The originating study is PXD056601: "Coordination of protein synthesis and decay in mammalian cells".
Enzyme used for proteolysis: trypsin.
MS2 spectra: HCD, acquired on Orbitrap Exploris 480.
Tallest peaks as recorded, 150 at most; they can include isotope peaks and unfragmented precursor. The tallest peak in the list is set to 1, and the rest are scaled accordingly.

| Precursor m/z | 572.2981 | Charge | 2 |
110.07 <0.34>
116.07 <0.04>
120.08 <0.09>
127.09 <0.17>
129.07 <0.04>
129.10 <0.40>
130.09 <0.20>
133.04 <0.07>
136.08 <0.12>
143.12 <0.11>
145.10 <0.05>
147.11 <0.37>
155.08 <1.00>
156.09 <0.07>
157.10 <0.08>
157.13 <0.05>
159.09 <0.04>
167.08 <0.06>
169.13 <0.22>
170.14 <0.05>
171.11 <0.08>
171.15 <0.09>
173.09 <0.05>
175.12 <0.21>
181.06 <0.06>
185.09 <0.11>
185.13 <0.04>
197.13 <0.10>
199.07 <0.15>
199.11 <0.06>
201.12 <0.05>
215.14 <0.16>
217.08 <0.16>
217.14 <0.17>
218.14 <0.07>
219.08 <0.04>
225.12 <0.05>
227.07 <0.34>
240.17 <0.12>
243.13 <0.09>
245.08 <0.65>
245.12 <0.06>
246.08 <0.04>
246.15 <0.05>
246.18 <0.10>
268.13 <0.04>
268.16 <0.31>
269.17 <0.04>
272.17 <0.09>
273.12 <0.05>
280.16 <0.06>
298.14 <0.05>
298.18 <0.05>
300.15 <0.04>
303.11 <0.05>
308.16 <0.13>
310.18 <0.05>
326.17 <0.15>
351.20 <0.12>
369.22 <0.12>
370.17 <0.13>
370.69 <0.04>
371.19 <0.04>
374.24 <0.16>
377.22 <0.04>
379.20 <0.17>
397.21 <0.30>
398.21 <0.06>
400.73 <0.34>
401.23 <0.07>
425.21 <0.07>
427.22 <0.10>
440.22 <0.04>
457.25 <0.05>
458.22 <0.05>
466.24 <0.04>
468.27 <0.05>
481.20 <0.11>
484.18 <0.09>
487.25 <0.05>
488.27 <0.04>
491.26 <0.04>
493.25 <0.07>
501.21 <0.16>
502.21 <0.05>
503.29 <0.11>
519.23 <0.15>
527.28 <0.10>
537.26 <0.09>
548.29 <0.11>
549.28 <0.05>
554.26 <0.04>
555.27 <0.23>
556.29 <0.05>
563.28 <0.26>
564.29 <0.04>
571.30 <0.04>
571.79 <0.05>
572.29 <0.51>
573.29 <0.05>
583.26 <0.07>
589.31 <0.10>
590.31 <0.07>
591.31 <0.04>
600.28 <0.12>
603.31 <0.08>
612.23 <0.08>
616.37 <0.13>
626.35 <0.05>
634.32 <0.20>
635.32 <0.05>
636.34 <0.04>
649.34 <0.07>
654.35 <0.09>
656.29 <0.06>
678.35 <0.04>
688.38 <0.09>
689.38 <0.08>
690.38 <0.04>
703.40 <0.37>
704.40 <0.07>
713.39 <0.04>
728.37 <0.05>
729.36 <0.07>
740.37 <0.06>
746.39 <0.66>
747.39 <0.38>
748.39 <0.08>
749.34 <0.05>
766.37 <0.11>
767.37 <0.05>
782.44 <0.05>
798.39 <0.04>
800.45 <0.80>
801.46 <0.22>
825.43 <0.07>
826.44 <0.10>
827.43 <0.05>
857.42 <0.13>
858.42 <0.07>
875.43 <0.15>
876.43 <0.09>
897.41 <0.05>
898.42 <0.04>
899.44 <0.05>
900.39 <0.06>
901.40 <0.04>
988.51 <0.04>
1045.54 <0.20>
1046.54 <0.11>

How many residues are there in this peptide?
It contains 11 residues.

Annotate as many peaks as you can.
147.11 is y1 | 246.18 is y2 | 374.24 is y4 | 503.29 is y5 | 703.40 is y7 | 800.45 is y8 | 400.73 is y8++ | 245.08 is b2 | 898.42 is b9 | 129.10 is y1-H2O | 130.09 is y1-NH3 | 782.44 is y8-H2O | 227.07 is b2-H2O | 217.08 is a2 | 280.16 is internal PSL-H2O | 298.18 is internal PSL | 300.15 is internal LEG | 427.22 is internal PSLE | 555.27 is internal PSLEGA | 246.08 is b2 13C | 401.23 is y8++ 13C | 704.40 is y7 13C | 801.46 is y8 13C

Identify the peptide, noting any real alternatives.
1) EDVPSLEGAVK - 99%

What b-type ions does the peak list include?
b2 and b9.

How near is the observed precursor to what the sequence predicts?
The mass error is -0.2 ppm, as the calculated m/z is 572.2982.

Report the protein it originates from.
GDP-fucose protein O-fucosyltransferase 2 (Pofut2, Q8VHI3), residues 304 to 314.

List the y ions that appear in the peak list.
y1, y2, y4, y5, y7 and y8.